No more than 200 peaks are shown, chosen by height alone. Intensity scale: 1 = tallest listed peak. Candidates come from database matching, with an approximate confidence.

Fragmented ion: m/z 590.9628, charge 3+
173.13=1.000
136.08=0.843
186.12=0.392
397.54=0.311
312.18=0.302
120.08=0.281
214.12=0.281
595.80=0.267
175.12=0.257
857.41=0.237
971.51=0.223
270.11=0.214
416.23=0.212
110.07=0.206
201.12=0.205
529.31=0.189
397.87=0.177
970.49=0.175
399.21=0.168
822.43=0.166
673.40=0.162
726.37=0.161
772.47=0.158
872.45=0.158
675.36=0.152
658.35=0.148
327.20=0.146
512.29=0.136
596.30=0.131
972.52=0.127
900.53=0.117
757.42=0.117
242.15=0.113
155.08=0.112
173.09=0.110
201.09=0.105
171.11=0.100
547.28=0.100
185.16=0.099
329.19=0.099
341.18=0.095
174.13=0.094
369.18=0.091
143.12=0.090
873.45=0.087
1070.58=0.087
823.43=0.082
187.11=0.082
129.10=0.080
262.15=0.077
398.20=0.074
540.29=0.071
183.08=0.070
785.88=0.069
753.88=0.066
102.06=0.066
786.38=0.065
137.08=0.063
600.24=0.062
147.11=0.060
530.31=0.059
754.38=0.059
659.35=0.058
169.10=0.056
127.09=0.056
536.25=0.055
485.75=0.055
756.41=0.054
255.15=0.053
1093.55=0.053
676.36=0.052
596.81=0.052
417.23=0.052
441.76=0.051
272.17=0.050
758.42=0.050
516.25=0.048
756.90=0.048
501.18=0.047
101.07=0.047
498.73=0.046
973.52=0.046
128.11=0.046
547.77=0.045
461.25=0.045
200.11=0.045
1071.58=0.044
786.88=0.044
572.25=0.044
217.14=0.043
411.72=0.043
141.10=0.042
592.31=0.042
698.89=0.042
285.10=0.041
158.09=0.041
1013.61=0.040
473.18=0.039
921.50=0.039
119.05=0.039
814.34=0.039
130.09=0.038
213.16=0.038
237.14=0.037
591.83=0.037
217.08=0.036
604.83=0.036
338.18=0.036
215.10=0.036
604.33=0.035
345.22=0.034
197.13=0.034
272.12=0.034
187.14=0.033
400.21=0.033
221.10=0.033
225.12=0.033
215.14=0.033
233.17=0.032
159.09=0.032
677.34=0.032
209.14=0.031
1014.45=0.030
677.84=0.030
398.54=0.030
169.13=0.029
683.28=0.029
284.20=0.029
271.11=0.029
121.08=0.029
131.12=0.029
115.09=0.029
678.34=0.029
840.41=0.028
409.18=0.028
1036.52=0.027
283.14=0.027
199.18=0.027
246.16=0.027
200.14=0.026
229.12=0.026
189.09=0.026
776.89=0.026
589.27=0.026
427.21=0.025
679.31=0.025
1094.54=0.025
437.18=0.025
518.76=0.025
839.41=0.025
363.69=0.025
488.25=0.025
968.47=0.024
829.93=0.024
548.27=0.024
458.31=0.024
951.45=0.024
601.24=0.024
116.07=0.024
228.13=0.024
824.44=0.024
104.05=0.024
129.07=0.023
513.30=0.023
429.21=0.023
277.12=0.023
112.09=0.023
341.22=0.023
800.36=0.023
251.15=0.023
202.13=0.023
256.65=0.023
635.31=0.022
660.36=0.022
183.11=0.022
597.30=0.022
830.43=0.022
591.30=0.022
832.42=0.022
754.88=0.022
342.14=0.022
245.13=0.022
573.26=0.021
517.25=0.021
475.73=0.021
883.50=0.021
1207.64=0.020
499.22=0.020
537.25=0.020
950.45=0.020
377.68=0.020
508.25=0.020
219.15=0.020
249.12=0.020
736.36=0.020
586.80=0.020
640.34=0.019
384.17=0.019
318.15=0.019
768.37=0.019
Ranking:
- SLTDM(+15.99)HVVDVELSGPR: confident, 99%
Chemical formula: C74H123N21O27S
Calculated monoisotopic mass: 1769.8618 Da
Protein: Aspartate dehydrogenase domain-containing protein (ASPDH, A6ND91)
Taxon: Homo sapiens
Order taken from the database: S1-L2, T3-M5
Fragment annotation: 173.13: a2, 175.12: y1, 971.51: y9, 416.23: y4, 110.07: imm(H), 201.12: b2, 529.31: y5, 872.45: y8, 658.35: y6, 972.52: y9 13C, 757.42: y7, 329.19: y3, 174.13: a2 13C, 873.45: y8 13C, 1070.58: y10, 785.88: y14++, 753.88: y14-CH4SO++, 102.06: imm(E), 786.38: y14++ 13C, 530.31: y5 13C, 754.38: y14-CH4SO++ 13C, 659.35: y6 13C, 255.15: y2-NH3, 417.23: y4 13C, 272.17: y2, 758.42: y7 13C, 501.18: int TDM(+15.99)H, 498.73: b9-H2O++, 973.52: y9 13C2, 1071.58: y10 13C, 786.88: y14++ 13C2, 158.09: y1-NH3, 1014.45: b9, 683.28: b6-H2O, 104.05: imm(M), 112.09: imm(R-NH3), 800.36: b7, 202.13: b2 13C, 660.36: y6 13C2, 183.11: b2-H2O, 754.88: y14-CH4SO++ 13C2, 342.14: b6-H2O++, 1207.64: y11, 736.36: b7-CH4SO, 384.17: int M(+15.99)HV

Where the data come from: The specimen is from Homo sapiens. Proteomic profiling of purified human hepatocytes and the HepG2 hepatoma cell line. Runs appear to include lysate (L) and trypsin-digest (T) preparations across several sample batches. Sample details: method: Q Exactive, LC-MS/MS. Fragmentation | HCD.